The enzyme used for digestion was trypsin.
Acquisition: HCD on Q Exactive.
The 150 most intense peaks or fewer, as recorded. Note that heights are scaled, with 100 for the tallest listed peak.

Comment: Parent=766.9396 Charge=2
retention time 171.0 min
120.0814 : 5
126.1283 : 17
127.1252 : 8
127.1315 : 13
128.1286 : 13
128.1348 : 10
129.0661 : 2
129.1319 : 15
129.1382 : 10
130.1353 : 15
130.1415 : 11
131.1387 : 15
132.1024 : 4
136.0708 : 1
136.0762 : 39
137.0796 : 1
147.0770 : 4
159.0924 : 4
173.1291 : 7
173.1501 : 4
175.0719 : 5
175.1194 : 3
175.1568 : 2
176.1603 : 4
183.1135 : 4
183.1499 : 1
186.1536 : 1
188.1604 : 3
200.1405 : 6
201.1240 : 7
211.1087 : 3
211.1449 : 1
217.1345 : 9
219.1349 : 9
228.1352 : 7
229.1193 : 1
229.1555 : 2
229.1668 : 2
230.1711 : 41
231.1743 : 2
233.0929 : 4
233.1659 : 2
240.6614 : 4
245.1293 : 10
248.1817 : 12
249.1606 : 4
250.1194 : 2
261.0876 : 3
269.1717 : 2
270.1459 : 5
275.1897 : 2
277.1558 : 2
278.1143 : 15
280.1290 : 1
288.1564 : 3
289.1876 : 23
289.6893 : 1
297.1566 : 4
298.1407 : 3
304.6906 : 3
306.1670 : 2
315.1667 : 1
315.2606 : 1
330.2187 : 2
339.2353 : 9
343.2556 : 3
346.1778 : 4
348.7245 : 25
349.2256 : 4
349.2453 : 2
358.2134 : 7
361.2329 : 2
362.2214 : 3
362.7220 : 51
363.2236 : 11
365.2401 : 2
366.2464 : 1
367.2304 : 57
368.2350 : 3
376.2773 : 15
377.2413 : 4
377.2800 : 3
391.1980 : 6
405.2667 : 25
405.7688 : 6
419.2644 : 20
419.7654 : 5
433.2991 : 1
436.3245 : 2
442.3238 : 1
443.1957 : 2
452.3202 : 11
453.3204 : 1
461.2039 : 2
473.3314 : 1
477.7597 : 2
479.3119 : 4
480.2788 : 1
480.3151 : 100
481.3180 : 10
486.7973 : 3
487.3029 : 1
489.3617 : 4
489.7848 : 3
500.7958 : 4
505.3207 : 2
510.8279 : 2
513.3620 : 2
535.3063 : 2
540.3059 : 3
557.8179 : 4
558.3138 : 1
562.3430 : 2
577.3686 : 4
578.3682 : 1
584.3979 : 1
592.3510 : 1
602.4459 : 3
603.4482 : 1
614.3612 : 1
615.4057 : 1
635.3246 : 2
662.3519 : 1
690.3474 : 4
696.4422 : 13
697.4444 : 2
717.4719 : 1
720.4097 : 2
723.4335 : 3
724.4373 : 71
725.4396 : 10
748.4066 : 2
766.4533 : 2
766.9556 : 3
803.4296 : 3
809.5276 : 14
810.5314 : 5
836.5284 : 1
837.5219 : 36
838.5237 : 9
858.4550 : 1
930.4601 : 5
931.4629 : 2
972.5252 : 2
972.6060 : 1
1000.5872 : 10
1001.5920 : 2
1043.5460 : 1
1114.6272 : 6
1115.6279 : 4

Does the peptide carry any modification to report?
Yes, it has a TMT 6/10/11-plex tag on the N-terminus.

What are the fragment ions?
132.10 → y1 +I
219.13 → y2 +S
306.17 → y3 +S
367.23 → b1 +(+229.16)-H
480.32 → b2 +L
577.37 → b3 +P
724.44 → b4 +F
837.52 → b5 +I
419.26 → b5²⁺
1000.59 → b6 +Y
500.80 → b6²⁺
1114.63 → b7 +N
557.82 → b7²⁺
614.36 → b8²⁺ +L
201.12 → y2-H2O
288.16 → y3-H2O
339.24 → a1
452.32 → a2
696.44 → a4
809.53 → a5
147.08 → int. SS-CO
175.07 → int. SS
183.15 → int. LP-CO
200.14 → int. NL-CO
211.14 → int. LP
217.13 → int. PF-CO
228.14 → int. NL
245.13 → int. PF
249.16 → int. IY-CO
250.12 → int. YN-CO
277.16 → int. IY
278.11 → int. YN
297.16 → int. NLS-H2O
315.17 → int. NLS
358.21 → int. LPF
391.20 → int. IYN
635.32 → int. PFIYN
748.41 → int. PFIYNL
120.08 → imm F
136.08 → imm Y
230.17 → tag ion
126.13 → tag reporter
127.13 → tag reporter
127.13 → tag reporter
128.13 → tag reporter
128.13 → tag reporter
129.13 → tag reporter
129.14 → tag reporter
130.14 → tag reporter
130.14 → tag reporter
131.14 → tag reporter
137.08 → imm Y iso1
231.17 → tag ion iso1
368.24 → b1 iso1
419.77 → b5²⁺ iso1
453.32 → a2 iso1
481.32 → b2 iso1
578.37 → b3 iso1
697.44 → a4 iso1
725.44 → b4 iso1
810.53 → a5 iso1
838.52 → b5 iso1
1001.59 → b6 iso1
1115.63 → b7 iso1

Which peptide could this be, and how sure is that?
(+229.16)-HLPFIYNLSSI [firm]

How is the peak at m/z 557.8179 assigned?
m/z 557.8179 is b7²⁺: the first 7 residues (HLPFIYN), charge 2+.

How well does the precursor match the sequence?
The calculated m/z comes out at 766.9374, for an error of +2.9 ppm.

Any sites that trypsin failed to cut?
Count: 0.